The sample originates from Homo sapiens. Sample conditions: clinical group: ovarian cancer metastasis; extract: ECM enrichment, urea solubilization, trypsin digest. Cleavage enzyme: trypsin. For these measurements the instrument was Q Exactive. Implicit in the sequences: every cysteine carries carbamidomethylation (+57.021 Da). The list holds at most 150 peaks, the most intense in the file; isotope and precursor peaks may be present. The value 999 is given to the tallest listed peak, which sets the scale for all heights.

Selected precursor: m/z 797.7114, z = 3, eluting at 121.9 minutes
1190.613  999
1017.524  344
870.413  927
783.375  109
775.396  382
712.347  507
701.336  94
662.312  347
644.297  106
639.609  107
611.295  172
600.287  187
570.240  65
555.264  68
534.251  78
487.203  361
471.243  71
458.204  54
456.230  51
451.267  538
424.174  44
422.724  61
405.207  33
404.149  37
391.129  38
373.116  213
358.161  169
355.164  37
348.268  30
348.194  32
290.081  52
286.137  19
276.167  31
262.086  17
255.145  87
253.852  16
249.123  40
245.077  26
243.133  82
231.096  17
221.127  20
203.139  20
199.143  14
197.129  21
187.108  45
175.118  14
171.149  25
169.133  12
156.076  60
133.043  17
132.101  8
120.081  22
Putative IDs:
#1 IEDELITFVCETASATCPVVH, almost certain, 99%
Modified residues: only the fixed ones | Precursor mass error: -0.4 ppm | Cleavages seen: 11 of 20 | Neutral mass: 2390.112 Da | Termini: one end was not made by the enzyme | Stretches of unproven order: I1-E2, I6-A13, P18-V19
Marked peaks: 156.076 (y1); 255.145 (y2); 451.267 (y4); 611.295 (y5); 712.347 (y6); 783.375 (y7); 870.413 (y8); 243.133 (b2); 358.161 (b3); 487.203 (b4); 600.287 (b5); 169.133 (int. PV-CO); 171.149 (int. VV-CO); 197.129 (int. PV); 199.143 (int. VV); 221.127 (int. TF-CO); 231.096 (int. ET); 245.077 (int. ED); 249.123 (int. TF); 262.086 (int. TC); 290.081 (int. CE); 348.194 (int. TFV); 373.116 (int. CET-H2O); 391.129 (int. CET); 456.230 (int. CPVV); 458.204 (int. TCPV); 471.243 (int. DELI); 120.081 (imm F); 133.043 (imm C(cam))